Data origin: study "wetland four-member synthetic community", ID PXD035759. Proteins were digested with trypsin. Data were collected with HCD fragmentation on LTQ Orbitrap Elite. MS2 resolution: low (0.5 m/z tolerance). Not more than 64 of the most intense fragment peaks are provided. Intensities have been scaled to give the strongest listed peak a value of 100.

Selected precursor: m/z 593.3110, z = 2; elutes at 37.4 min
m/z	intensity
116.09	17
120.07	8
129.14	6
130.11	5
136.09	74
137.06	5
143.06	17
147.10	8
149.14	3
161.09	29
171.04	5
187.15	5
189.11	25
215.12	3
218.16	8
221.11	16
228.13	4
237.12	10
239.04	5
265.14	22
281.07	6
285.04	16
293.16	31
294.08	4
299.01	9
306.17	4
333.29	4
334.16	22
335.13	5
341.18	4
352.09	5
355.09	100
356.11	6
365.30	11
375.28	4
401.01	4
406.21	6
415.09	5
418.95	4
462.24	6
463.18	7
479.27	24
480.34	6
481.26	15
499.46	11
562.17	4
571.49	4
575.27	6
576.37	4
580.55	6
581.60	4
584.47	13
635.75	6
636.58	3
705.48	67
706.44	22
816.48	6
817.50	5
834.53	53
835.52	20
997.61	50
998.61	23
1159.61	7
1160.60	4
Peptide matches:
- STYEIINFAK, confident, 99%
Calculated mass: 1184.6077 Da; Mass error: -0.2 ppm; Protein's organism: Ruminiclostridium cellulolyticum; Residues the ladder does not order: S1-T2
Identified fragments: 120.07 (immonium F), 129.14 (y1-H2O), 136.09 (immonium Y), 147.10 (y1), 161.09 (a2), 171.04 (b2-H2O), 189.11 (b2), 218.16 (y2), 334.16 (b3-H2O), 352.09 (b3), 365.30 (y3), 462.24 (y4-NH3), 463.18 (b4-H2O), 479.27 (y4), 480.34 (y4 13C), 481.26 (b4), 499.46 (y8++), 575.27 (y5-NH3), 584.47 (parent-H2O++), 705.48 (y6), 706.44 (y6 13C), 816.48 (y7-H2O), 834.53 (y7), 835.52 (y7 13C), 997.61 (y8), 998.61 (y8 13C)